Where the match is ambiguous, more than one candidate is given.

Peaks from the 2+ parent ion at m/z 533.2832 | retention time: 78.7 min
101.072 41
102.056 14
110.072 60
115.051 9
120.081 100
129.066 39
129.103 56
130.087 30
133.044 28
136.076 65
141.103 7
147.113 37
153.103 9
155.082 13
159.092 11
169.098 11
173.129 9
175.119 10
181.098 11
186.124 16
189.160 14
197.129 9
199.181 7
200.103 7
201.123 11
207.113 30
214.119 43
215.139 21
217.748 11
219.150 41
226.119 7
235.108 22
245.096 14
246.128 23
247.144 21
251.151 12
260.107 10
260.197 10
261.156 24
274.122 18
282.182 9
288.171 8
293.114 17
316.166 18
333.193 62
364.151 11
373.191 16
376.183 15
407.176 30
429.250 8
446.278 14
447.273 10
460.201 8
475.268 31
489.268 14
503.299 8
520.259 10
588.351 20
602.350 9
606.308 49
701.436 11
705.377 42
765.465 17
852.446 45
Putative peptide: GGVFVC[Carbamidomethyl]LWK
Assignment confidence: 99%
PTMs: carbamidomethylation on C6; Theoretical neutral mass: 1064.5477 Da; Mass error: +3.9 ppm; Intensity explained: 45%; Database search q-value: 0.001; Taxon: Homo sapiens; Observed mass: 1064.552 Da
Peaks accounted for: 147.113 y1, 333.193 y2, 446.278 y3, 606.308 y4, 705.377 y5, 852.446 y6, 115.051 b2, 214.119 b3, 129.103 y1-H2O, 130.087 y1-NH3, 316.166 y2-NH3, 429.250 y3-NH3, 186.124 a3, 373.191 int(VC[Carbamidomethyl]L), 407.176 int(FVC[Carbamidomethyl]), 460.201 int(C[Carbamidomethyl]LW), 520.259 int(FVC[Carbamidomethyl]L), 120.081 F immonium, 133.044 C(cam) immonium, 159.092 W immonium

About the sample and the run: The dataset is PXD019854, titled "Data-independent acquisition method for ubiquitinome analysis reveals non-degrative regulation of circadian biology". Sample source (organism): Homo sapiens. Enzyme used for proteolysis: trypsin. How were the spectra acquired? On Q Exactive, using HCD.